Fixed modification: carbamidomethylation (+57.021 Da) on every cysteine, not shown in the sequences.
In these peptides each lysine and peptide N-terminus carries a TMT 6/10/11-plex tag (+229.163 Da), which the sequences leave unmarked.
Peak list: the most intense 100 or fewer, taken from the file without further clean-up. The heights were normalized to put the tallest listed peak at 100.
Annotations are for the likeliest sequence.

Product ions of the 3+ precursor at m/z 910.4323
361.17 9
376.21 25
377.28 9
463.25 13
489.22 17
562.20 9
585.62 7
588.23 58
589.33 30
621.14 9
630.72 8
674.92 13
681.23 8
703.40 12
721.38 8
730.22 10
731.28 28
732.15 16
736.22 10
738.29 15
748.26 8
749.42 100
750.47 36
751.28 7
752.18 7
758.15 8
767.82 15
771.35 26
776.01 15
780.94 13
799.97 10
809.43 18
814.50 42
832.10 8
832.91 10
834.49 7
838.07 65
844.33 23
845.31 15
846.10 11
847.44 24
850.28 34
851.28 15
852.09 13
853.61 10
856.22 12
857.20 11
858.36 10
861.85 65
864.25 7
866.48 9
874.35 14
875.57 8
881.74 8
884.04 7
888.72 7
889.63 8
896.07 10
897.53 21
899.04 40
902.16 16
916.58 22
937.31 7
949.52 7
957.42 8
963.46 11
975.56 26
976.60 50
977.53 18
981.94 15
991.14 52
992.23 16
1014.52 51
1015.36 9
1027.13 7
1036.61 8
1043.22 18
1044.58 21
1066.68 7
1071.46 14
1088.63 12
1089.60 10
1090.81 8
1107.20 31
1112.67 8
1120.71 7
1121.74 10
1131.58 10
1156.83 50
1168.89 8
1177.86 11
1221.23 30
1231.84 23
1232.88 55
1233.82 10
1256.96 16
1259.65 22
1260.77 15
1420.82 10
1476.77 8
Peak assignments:
376.21 → y1+ +K
489.22 → y2+ +L
749.42 → y4+ +PY
850.28 → y5+ +T
1036.61 → y7+ +GE
736.22 → y11++
771.35 → y12++ +A
799.97 → y13++ +G
361.17 → b1+ +M
621.14 → b3+ +PY
897.53 → b5+ +FE
1044.58 → b6+ +F
1131.58 → b7+ +S
1259.65 → b9+ +GA
1476.77 → b11+ +CG
847.44 → b13++ +GC
991.14 → b16++ +GET
1177.86 → b19++ +PYL
834.49 → y14-H2O++
981.94 → y16++ or b16-H2O++
377.28 → y1+ 13C
750.47 → y4+ 13C
851.28 → y5+ 13C
1260.77 → b9+ 13C
Best hit: MPYFEFSGACGGCGETPYLK (prob. 0.99)
Modified residues: only the fixed ones
Elemental formula: C117[13C]8H183N25[15N]2O35S3
Precursor error: +0.4 ppm
Matched intensity: 28%
Bond coverage: 13 of 19
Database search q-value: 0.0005
Precursor neutral mass: 2728.275 Da
Order not fixed by the main ion series: P2-Y3, F4-E5, C10-G11, G12-C13, G14-E15, P17-Y18

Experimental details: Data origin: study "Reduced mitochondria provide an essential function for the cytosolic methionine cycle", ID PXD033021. Sample from Paratrimastix pyriformis. The sample: material: cells; tmt channels: differential centrifugation subcellular fractions (LOPIT). The protein sample was treated with trypsin for digestion. Spectra were acquired by CID fragmentation; the instrument was Orbitrap Fusion. Fragment tolerance: 0.5 m/z.